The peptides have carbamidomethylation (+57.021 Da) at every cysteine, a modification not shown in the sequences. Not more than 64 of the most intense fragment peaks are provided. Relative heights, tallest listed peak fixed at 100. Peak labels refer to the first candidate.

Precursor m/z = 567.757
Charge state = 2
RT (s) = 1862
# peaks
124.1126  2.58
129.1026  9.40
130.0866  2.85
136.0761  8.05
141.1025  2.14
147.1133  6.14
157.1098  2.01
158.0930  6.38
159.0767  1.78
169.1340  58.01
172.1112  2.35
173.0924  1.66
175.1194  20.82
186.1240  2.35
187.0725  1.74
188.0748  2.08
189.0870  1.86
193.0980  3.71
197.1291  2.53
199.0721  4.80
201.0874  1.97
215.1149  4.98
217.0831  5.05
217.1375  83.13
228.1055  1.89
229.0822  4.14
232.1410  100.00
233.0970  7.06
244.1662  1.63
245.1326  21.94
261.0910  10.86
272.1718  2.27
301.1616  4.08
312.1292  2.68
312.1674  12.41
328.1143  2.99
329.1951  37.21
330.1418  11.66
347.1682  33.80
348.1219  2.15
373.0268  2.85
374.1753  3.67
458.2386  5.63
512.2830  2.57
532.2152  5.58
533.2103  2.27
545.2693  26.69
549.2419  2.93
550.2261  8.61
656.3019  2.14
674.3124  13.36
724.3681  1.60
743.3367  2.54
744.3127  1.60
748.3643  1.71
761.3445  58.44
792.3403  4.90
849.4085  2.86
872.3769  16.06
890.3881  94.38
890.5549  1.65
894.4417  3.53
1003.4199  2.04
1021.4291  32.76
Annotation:
y2: 232.1410
y8: 890.3881
a2: 217.1375
y7: 761.3445
y3: 329.1951
y9: 1021.4291
y5: 545.2693
b2: 245.1326
y1: 175.1194
y8-H2O: 872.3769
y6: 674.3124
y3-NH3: 312.1674
int(ME): 261.0910
int(ME-CO): 233.0970
y1-NH3: 158.0930
y4: 458.2386
int(ES): 217.0831
y2-NH3: 215.1149
int(ES-H2O): 199.0721
b3: 374.1753
y7-H2O: 743.3367
int(MES): 348.1219
y6-H2O: 656.3019
y9-H2O: 1003.4199
y1-H2O: 157.1098
int(ES-CO): 189.0870
y7-NH3: 744.3127
Ranked matches: {"IMESESEPGR": 0.99}
Formula: C45H75N13O19S
Calculated mass: 1133.5023 Da
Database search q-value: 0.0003
Neutral mass: 1133.499 Da
Stretches of unproven order: none

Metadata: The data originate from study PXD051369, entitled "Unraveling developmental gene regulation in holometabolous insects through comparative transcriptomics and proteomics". Sample organism: Bombyx mori. Recorded for this sample: material: whole animal; time: pupa, day 3 post-pupation; stage: pupa. The digest was prepared with trypsin. MS2 spectra: HCD, acquired on Orbitrap Exploris 480.